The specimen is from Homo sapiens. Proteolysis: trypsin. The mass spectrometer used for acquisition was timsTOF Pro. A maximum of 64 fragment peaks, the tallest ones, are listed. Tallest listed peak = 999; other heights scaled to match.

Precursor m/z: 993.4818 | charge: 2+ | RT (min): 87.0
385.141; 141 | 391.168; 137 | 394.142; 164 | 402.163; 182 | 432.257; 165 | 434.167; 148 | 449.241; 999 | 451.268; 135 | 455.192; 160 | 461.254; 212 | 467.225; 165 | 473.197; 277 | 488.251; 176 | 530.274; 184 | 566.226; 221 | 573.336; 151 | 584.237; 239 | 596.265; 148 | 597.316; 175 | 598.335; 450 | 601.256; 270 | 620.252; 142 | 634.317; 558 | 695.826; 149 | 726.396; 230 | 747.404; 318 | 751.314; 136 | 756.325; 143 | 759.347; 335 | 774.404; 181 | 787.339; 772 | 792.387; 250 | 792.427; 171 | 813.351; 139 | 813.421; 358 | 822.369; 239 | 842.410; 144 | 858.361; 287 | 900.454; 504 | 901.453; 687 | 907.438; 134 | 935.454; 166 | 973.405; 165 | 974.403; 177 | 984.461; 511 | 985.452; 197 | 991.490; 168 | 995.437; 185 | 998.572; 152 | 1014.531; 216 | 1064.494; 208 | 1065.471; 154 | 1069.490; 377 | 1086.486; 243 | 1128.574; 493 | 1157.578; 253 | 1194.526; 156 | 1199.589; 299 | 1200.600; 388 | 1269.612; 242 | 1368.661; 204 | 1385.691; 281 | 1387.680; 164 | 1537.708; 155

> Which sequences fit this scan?
- DQGTAQWADLSSQFYLR | firm

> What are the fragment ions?
385.141  b4-NH3
402.163  b4
451.268  y3
455.192  b5-H2O
473.197  b5
584.237  b6-NH3
598.335  y4
601.256  b6
726.396  y5
759.347  a7
787.339  b7
813.421  y6
858.361  b8
900.454  y7
973.405  b9
974.403  b9 13C
984.461  parent-H2O++
1086.486  b10
1128.574  y9
1199.589  y10
1200.600  y10 13C
1368.661  y11-NH3
1385.691  y11

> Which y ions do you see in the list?
y3, y4, y5, y6, y7, y9, y10 and y11.

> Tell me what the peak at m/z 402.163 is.
m/z 402.163, ion b4, the first 4 residues (DQGT), charge 1+.

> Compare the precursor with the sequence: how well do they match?
The theoretical value, m/z 993.4712, yields a relative error of +10.6 ppm.

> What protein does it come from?
Ubiquitin-like modifier-activating enzyme 1 (UBA1, P22314), residues 103 to 119.